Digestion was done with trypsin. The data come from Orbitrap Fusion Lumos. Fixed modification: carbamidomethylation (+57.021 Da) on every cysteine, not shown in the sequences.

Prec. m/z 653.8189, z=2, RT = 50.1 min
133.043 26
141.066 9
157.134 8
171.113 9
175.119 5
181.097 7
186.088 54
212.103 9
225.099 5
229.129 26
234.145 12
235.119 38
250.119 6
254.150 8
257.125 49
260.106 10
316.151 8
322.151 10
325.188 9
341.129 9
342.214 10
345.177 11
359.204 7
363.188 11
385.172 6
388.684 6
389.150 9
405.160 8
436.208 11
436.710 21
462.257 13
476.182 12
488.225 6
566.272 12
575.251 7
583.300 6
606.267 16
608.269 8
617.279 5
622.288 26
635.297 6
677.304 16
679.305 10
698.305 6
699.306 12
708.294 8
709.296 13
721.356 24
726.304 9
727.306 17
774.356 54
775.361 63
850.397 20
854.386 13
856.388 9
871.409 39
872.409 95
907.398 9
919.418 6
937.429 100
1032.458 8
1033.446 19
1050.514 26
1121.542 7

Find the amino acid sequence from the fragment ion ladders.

For precursor m/z 653.8189 and charge 2+: neutral mass 1305.623 Da.

y ladder, starting at 19.018 for water plus a proton, read from the C-terminus:
y2 234.145: +215.127 = a mass that would fit K + S
y3 363.188: +129.043 = E
y4 462.257: +99.069 = V
y5 622.288: +160.031 = C(+57.02)
y6 721.356: +99.068 = V
y7 850.397: +129.041 = E
y8 937.429: +87.032 = S
y9 1050.514: +113.085 = L/I
y10 1121.542: +71.028 = A
Beyond the last y ion, up to the whole peptide (MH+): 185.09 = a mass that would fit A + N, or G + Q

The b-ion series, read from the N-terminus, with a start of 1.007 (one proton):
b? 186.088: +185.081 = a mass that would fit A + N, or G + Q
b? 257.125: +71.037 = A

The steps fix [185.081 Da]ALSEVCVE[215.127 Da], where a mass stands for residues that they leave open. Read L as L or I.

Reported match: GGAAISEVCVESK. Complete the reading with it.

185.081 Da is GGA, whose residues add up to 185.080.
215.127 Da is SK, whose residues add up to 215.127.
Peptide mass: 1305.623 Da (calculated).

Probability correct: 99%
Ion assignments: C(cam) immonium at 133.043 | b3 at 186.088 | a4 at 229.129 | y2 at 234.145 | b4 at 257.125 | SEV internal at 316.151 | y3-H2O at 345.177 | y3 at 363.188 | EVC internal at 389.150 | y4 at 462.257 | SEVC internal at 476.182 | y5 at 622.288 | y6 at 721.356 | y7 at 850.397 | y8-H2O at 919.418 | y8 at 937.429 | y9 at 1050.514 | y10 at 1121.542
Likely also present: PHSPFCPTCPPASCPSR (3+, m/z 652.28): y1 at 175.119 | b2 at 235.119 | b3 at 322.151 | y3 at 359.204 | b5 at 566.272 | y5 at 606.267 | y6 at 677.304 | b6 at 726.304 | y7 at 774.356 | y8 at 871.409